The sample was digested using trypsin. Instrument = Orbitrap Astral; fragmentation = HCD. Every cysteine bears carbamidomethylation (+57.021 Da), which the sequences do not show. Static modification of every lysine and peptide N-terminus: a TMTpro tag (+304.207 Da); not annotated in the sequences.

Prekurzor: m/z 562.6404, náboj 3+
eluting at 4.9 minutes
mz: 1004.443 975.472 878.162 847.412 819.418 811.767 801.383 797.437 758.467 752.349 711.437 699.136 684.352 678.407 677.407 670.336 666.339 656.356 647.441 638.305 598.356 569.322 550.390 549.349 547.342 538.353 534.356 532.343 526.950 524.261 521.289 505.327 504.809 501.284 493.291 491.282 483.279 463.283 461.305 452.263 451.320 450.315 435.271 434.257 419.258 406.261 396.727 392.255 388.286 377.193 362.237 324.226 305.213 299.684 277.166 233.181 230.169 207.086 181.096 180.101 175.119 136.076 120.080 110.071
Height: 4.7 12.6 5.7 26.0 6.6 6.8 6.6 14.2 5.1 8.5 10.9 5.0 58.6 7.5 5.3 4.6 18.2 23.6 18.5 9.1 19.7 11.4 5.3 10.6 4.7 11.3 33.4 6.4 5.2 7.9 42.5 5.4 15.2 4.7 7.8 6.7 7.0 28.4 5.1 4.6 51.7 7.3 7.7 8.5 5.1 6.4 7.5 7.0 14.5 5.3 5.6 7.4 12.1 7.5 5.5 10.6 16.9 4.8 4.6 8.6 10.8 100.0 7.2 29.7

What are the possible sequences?
1) ESYYQLM[Oxidation]K, probability 0.99

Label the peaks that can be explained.
136.076 [immonium Y]; 299.684 [y2^2+]; 305.213 [cleaved tag]; 406.261 [a1]; 434.257 [b1]; 451.320 [y1]; 493.291 [a2]; 521.289 [b2]; 534.356 [y2-CH4SO]; 598.356 [y2]; 647.441 [y3-CH4SO]; 656.356 [a3]; 666.339 [b3-H2O]; 684.352 [b3]; 711.437 [y3]; 819.418 [a4]; 847.412 [b4]; 975.472 [b5]

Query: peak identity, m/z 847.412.
At m/z 847.412 the ion is b4, which denotes the first 4 residues (ESYY), charge 1+.